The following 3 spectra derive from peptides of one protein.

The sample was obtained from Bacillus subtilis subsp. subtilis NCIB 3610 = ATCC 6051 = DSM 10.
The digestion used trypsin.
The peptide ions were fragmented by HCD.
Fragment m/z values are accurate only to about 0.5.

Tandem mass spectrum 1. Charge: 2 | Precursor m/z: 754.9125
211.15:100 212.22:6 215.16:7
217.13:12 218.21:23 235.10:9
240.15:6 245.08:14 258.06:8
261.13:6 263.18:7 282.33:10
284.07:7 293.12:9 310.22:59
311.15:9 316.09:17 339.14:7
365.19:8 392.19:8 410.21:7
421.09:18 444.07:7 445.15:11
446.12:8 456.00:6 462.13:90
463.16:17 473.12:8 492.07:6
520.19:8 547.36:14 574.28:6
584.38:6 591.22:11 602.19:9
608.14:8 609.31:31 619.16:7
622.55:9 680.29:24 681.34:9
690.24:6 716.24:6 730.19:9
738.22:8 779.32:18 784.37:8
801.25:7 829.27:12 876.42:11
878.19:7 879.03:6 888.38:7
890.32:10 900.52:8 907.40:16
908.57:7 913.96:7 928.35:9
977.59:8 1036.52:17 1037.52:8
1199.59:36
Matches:
- PIVYEQVAFPFAK [very high]
What each peak is: [(218.21, "y2+"), (365.19, "y3+"), (462.13, "y4+"), (609.31, "y5+"), (680.29, "y6+"), (779.32, "y7+"), (907.40, "y8+"), (1036.52, "y9+"), (1199.59, "y10+"), (211.15, "b2+"), (310.22, "b3+"), (473.12, "b4+"), (602.19, "b5+"), (730.19, "b6+"), (829.27, "b7+"), (900.52, "b8+"), (584.38, "b5-H2O+"), (282.33, "a3+"), (574.28, "a5+"), (445.15, "y4-NH3+ or a4+"), (591.22, "y5-H2O+ or y10-H2O++"), (463.16, "y4+ isotope"), (681.34, "y6+ isotope"), (908.57, "y8+ isotope"), (1037.52, "y9+ isotope")]

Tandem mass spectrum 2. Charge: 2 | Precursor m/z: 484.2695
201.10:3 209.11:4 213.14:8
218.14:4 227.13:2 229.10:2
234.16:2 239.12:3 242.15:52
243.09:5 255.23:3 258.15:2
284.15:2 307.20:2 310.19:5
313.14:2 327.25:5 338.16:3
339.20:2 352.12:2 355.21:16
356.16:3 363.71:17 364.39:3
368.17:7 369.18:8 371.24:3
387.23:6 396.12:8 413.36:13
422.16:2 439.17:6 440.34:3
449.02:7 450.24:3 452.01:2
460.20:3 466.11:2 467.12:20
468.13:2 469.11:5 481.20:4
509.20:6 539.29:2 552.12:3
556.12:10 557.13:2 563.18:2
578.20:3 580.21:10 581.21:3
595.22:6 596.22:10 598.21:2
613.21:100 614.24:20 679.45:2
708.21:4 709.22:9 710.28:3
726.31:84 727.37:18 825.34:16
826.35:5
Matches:
- AAVLGSNHAK [very high]
What each peak is: [(218.14, "y2+"), (469.11, "y4+"), (556.12, "y5+"), (613.21, "y6+"), (726.31, "y7+"), (363.71, "y7++"), (825.34, "y8+"), (413.36, "y8++"), (242.15, "b3+"), (709.22, "y7-NH3+"), (481.20, "b6-H2O+"), (327.25, "a4+"), (355.21, "y3+ or b4+"), (596.22, "b7-NH3+ or y6-NH3+"), (557.13, "y5+ isotope"), (614.24, "y6+ isotope"), (710.28, "y7-NH3+ isotope"), (727.37, "y7+ isotope"), (826.35, "y8+ isotope")]

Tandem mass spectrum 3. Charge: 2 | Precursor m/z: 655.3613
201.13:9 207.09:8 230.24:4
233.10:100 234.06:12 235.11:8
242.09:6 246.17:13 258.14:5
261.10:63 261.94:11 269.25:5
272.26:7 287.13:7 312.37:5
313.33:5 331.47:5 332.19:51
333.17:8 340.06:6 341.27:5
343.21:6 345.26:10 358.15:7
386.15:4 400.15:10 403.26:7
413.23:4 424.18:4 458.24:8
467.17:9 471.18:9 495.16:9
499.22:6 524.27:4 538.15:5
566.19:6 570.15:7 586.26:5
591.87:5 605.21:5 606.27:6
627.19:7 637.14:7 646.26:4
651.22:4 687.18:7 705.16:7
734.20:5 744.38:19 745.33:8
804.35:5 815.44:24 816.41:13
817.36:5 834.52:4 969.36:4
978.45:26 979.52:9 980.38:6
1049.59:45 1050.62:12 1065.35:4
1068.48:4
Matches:
- PYAYAGTQIVVK [very high]
What each peak is: [(246.17, "y2+"), (345.26, "y3+"), (458.24, "y4+"), (586.26, "y5+"), (744.38, "y7+"), (815.44, "y8+"), (978.45, "y9+"), (1049.59, "y10+"), (261.10, "b2+"), (332.19, "b3+"), (495.16, "b4+"), (566.19, "b5+"), (605.21, "b6-H2O+"), (233.10, "a2+"), (467.17, "a4+"), (538.15, "a5+"), (745.33, "y7+ isotope"), (816.41, "y8+ isotope"), (979.52, "y9+ isotope"), (1050.62, "y10+ isotope")]

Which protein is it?
Probable amino-acid-binding protein YxeM (yxeM, P54952).

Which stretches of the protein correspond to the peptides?
PYAYAGTQIVVK (114-125), AAVLGSNHAK (143-152), PIVYEQVAFPFAK (210-222).

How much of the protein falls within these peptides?
13% (35 of 264 residues).